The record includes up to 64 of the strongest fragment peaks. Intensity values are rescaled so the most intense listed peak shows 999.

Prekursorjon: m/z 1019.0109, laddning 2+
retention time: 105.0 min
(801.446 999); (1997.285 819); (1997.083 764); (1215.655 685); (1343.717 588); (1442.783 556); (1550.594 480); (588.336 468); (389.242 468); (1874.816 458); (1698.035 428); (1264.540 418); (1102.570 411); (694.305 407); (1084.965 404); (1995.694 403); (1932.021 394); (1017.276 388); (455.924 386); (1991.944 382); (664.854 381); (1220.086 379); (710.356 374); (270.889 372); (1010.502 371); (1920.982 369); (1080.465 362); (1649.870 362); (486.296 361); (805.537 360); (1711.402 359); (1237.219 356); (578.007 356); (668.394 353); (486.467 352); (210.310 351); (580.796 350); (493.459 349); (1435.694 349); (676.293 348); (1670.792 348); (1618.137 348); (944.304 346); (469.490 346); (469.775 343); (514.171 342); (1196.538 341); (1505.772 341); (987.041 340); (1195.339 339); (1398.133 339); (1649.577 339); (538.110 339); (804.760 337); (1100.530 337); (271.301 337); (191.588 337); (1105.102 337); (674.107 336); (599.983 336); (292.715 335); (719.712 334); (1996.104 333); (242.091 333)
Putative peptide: STGEGYVQLDSVAAAADAIAK [high, 90%]
Modified residues: none | Calculated monoisotopic mass: 2036.0062 Da | Error: +0.5 ppm | Intensity explained: 19% | Backbone bonds with an ion: 6 of 20 | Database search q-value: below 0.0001 | Protein's organism: Chlamydomonas reinhardtii | Neutral mass: 2036.007 Da
Peaks accounted for: 588.34 = y6 | 676.29 = b7-H2O | 694.31 = b7 | 801.45 = y9 | 1010.50 = precursor-NH3^2+ | 1102.57 = y12 | 1215.66 = y13 | 1343.72 = y14 | 1442.78 = y15

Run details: The sample was taken from Chlamydomonas reinhardtii. Sample conditions: material: soluble secretome of mating gametes; extract: SDS-PAGE gel slice, tryptic digest. Enzyme used for proteolysis: trypsin. The data come from Orbitrap Fusion.